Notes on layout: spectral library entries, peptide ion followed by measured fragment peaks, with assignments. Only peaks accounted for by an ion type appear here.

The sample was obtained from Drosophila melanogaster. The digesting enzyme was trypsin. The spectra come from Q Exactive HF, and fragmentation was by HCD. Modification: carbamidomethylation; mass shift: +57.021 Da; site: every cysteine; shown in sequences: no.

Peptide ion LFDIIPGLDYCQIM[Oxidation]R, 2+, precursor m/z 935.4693
1. 136.076|61 immonium Y
2. 175.119|33 y1
3. 233.164|189 a2
4. 261.160|138 b2
5. 342.203|123 int(DII)
6. 376.187|954 b3
7. 383.193|50 int(PGLD)
8. 461.277|257 a4
9. 489.270|260 b4
10. 602.789|30 y10-CH4SO++
11. 634.790|137 y10++
12. 822.393|113 y6-CH4SO
13. 886.398|128 y6
14. 1001.406|31 y7
15. 1204.580|1000 y10-CH4SO
16. 1268.573|669 y10
17. 1317.666|106 y11-CH4SO
18. 1381.643|37 y11
Match confidence: confident, 99%

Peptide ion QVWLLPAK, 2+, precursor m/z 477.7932
1. 70.066|426 immonium P
2. 72.081|179 immonium V
3. 84.045|101 immonium Q-NH3
4. 84.082|203 immonium K-NH3
5. 86.097|452 immonium L/I
6. 101.072|90 a1
7. 129.103|169 y1-H2O
8. 130.087|185 y1-NH3
9. 141.103|39 int(PA-CO)
10. 147.113|364 y1
11. 159.092|457 immonium W
12. 169.097|100 int(PA)
13. 200.139|460 a2
14. 201.124|27 y2-NH3
15. 210.124|177 b2-H2O
16. 218.150|110 y2
17. 228.135|105 b2
18. 286.153|27 int(VW)
19. 297.192|50 y3-H2O
20. 315.203|1000 y3
21. 355.716|143 y6-NH3++
22. 364.230|25 y6++
23. 396.203|108 b3-H2O
24. 397.183|191 b3-NH3
25. 410.276|24 y4-H2O
26. 428.286|338 y4
27. 468.788|139 prec-H2O++
28. 509.284|171 b4-H2O
29. 541.371|135 y5
30. 622.371|141 b5-H2O
31. 727.448|138 y6
Match confidence: confident, 99%

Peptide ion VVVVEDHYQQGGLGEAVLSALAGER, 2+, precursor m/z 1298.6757
1. 199.144|276 b2
2. 298.211|434 b3
3. 361.183|318 y3
4. 397.282|88 b4
5. 432.220|365 y4
6. 545.305|192 y5
7. 616.347|80 y6
8. 641.351|116 b6
9. 703.374|411 y7
10. 750.416|355 a7
11. 778.403|480 b7
12. 816.462|446 y8
13. 913.475|131 a8
14. 915.522|112 y9
15. 941.468|534 b8
16. 978.503|427 y19++
17. 986.555|385 y10
18. 1027.512|78 y20-NH3++
19. 1036.015|206 y20++
20. 1069.529|396 b9
21. 1115.608|67 y11
22. 1116.605|68 y11 isotope
23. 1150.075|88 y22++
24. 1172.634|506 y12
25. 1197.586|319 b10
26. 1199.615|70 y23++
27. 1254.620|103 b11
28. 1285.701|116 y13
29. 1289.649|284 prec-H2O++
30. 1290.157|498 prec-NH3++
31. 1311.632|104 b12
32. 1342.721|243 y14
33. 1399.755|1000 y15
34. 1424.715|106 b13
35. 1510.788|230 y16-NH3
36. 1527.813|583 y16
37. 1610.767|108 b15
38. 1637.845|78 y17-H2O
39. 1638.836|265 y17-NH3
40. 1655.877|654 y17
41. 1780.866|250 b17
42. 1818.957|666 y18
43. 1955.973|247 y19
44. 2070.993|220 y20
45. 2200.034|93 y21
46. 2201.029|201 y21 isotope
Match confidence: confident, 99%